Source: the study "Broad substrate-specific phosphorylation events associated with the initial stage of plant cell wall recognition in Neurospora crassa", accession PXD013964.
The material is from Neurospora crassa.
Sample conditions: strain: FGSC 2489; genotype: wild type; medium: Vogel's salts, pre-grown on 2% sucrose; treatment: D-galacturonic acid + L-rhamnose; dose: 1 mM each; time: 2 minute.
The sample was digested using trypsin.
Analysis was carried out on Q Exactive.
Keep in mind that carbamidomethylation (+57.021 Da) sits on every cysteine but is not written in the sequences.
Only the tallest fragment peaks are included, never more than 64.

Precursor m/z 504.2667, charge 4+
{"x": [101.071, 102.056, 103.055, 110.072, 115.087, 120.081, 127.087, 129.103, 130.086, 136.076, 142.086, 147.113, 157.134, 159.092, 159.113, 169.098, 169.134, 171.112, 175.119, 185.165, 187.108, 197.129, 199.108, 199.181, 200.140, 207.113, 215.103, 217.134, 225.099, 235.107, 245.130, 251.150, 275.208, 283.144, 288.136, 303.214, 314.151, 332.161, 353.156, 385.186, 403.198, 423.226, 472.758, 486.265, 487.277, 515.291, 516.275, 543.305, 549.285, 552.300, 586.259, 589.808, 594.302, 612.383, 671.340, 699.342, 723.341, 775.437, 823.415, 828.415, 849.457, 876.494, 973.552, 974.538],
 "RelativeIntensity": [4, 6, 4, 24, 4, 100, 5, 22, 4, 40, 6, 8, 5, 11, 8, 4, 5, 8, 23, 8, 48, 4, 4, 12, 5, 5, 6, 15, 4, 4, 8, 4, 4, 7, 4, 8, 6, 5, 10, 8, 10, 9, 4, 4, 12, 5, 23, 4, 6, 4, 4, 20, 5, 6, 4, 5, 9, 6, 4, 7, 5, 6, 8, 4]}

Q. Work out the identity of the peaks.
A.
175.119: y1 +R
423.226: y6++
472.758: y7++ +V
516.275: y8++ +S
589.808: y9++ +F
353.156: b3 +TNH
594.302: b5 +IQ
723.341: b6 +E
552.300: y4-NH3
828.415: y6-NH3
101.071: Imm-Q
102.056: Imm-E
110.072: Imm-H
120.081: Imm-F

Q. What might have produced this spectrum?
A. TNHIQELFSVFETHRR (90%)

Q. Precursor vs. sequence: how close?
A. The theoretical m/z is 504.2618, which gives an error of +9.7 ppm.

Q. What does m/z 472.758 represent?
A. m/z 472.758 represents y7++, namely the last 7 residues (VFETHRR), charge 2+.

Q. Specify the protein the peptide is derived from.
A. HAD superfamily hydrolase (NCU08666, Q7S8W9), residues 154 to 169.